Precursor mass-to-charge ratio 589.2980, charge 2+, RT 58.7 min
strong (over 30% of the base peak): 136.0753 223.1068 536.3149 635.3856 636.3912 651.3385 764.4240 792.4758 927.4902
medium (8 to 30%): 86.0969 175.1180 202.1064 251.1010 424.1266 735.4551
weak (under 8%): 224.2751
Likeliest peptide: SYYLDFLTR
Confidence: very high
PTMs: none
Chemical formula: C56H80N12O16
Calculated monoisotopic mass: 1176.5815 Da
Error: -0.1 ppm
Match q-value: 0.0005
Protein's organism: Xenopus laevis
Measured neutral mass: 1176.581 Da
Order not fixed by the main ion series: S1-Y2, F6-T8
Labelled peaks:
ion	m/z
y1	175.1180
y4	536.3149
y5	651.3385
y6	764.4240
y7	927.4902
b2	251.1010
a2	223.1068
imm L/I	86.0969
imm Y	136.0753

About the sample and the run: Sample from Xenopus laevis. Digested with trypsin. What were the spectra measured on? Q Exactive Plus.